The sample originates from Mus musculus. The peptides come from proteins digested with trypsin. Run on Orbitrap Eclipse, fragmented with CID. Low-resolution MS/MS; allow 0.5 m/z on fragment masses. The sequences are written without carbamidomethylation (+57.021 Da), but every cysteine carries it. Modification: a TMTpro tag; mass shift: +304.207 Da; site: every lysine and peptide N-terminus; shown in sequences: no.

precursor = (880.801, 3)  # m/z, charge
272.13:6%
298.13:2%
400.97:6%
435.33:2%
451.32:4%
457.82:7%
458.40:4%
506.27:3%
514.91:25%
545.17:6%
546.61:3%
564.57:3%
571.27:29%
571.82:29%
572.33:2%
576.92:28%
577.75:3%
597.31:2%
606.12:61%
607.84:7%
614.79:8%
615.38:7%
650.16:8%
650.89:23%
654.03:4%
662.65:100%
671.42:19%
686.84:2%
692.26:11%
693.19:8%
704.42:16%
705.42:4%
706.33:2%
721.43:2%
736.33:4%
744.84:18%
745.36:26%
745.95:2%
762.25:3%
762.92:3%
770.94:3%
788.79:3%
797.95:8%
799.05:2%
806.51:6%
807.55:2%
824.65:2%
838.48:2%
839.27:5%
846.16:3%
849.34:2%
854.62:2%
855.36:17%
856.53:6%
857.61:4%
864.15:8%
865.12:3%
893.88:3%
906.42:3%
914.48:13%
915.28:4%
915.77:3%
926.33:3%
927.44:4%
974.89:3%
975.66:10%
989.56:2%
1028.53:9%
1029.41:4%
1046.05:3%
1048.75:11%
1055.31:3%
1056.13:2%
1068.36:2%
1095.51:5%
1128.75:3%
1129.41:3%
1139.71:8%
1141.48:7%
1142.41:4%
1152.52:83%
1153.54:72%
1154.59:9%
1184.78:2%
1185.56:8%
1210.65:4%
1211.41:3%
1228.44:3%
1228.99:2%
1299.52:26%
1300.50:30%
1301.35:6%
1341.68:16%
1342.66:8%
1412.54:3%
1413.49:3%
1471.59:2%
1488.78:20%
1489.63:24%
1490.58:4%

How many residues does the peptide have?
A total of 20 residues.

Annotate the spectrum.
662.65: b10-H2O++
1152.52: y9+
1153.54: y9+ iso1
571.27: b8++
576.92: y9++
745.36: b11++
1299.52: y10+
514.91: b7++
1488.78: b11+
671.42: b10++
855.36: y6+
704.42: b4+
1341.68: b10+
914.48: b6+
1048.75: b16++
692.26: y5+
1028.53: b7+
1342.66: b10+ iso1
614.79: b9++
856.53: y6+ iso1
545.17: y4+
272.13: y2+
1029.41: b7+ iso1
705.42: b4+ iso1
1210.65: b9-H2O+
926.33: y7+

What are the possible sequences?
1. LDGNPINLSLFPEAYFCLPR (confidence 99%)

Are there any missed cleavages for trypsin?
None were missed.